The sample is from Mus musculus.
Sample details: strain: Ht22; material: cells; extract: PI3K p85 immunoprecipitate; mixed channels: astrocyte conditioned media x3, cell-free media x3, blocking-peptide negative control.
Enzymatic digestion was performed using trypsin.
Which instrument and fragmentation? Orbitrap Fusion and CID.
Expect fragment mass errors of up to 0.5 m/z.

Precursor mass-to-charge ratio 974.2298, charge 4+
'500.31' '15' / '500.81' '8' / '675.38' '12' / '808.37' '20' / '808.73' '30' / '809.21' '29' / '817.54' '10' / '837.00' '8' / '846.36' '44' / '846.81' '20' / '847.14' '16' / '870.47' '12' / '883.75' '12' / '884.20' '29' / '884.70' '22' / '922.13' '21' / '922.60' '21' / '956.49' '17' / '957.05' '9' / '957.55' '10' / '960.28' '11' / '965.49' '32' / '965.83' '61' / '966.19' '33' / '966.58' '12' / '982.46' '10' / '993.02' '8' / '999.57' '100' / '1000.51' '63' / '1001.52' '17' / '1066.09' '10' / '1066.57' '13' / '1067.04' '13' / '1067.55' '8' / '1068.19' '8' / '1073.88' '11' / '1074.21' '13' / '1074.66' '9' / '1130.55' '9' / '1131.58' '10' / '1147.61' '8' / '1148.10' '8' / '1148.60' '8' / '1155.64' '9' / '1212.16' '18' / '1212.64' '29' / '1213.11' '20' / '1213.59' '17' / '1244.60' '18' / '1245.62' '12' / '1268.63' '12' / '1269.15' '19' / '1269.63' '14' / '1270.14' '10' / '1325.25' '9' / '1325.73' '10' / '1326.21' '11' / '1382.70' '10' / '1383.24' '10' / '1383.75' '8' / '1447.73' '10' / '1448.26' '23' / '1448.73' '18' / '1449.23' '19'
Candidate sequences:
1) [iTRAQ8plex]-ADNN[Deamidated]FNK[iTRAQ8plex]EQQN[Deamidated]AFYEILNMPNLNEEQR (0.05)
2) [iTRAQ8plex]-ADN[Deamidated]NFNK[iTRAQ8plex]EQQN[Deamidated]AFYEILNMPNLNEEQR (0.05)
3) [iTRAQ8plex]-ADNNFN[Deamidated]K[iTRAQ8plex]EQQN[Deamidated]AFYEILNMPNLNEEQR (0.05)
4) [iTRAQ8plex]-ADN[Deamidated]NFN[Deamidated]K[iTRAQ8plex]EQQNAFYEILNMPNLNEEQR (0.05)
Observed mass: 3892.890 Da
Identified fragments (best match): y8++ = 500.31, y5 = 675.38, b12++ = 993.02, y8 = 999.57, y8 iso1 = 1000.51, b13++ = 1066.57, y9 = 1130.55, b14++ = 1148.10, b15++ = 1212.64, y10 = 1244.60, y10 iso1 = 1245.62, b16++ = 1269.15, b17++ = 1325.73, b18++ = 1382.70, b19++ or y21-H2O++ = 1448.26